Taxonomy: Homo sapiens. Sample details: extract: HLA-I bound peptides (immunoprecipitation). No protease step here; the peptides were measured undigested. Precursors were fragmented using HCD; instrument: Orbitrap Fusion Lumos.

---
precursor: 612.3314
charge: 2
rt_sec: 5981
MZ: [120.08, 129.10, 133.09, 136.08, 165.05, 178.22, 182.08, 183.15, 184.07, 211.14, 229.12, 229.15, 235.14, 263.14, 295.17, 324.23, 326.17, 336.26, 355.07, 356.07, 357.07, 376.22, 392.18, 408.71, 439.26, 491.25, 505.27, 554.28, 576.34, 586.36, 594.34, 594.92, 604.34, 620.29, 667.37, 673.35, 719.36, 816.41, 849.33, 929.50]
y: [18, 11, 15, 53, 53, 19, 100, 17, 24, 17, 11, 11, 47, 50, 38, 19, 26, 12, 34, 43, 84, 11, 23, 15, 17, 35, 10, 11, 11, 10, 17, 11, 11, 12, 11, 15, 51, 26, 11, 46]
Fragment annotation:
- 182.08: y1 +Y
- 295.17: y2 +L
- 263.14: b2 +VY
- 376.22: b3 +I
- 491.25: b4 +D
- 604.34: b5 +I
- 719.36: b6 +D
- 816.41: b7 +P
- 929.50: b8 +L
- 235.14: a2
- 576.34: a5
- 183.15: int. PL-CO
- 211.14: int. PL
- 229.12: int. ID
- 324.23: int. PLL
- 326.17: int. IDP
- 392.18: int. YID
- 439.26: int. IDPL
- 505.27: int. YIDI
- 136.08: Imm-Y
Peptide call: VYIDIDPLLY
Posterior probability: 0.99
Modified residues: none
Monoisotopic mass: 1222.6485 Da
Error: -0.2 ppm
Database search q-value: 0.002
Organism: Homo sapiens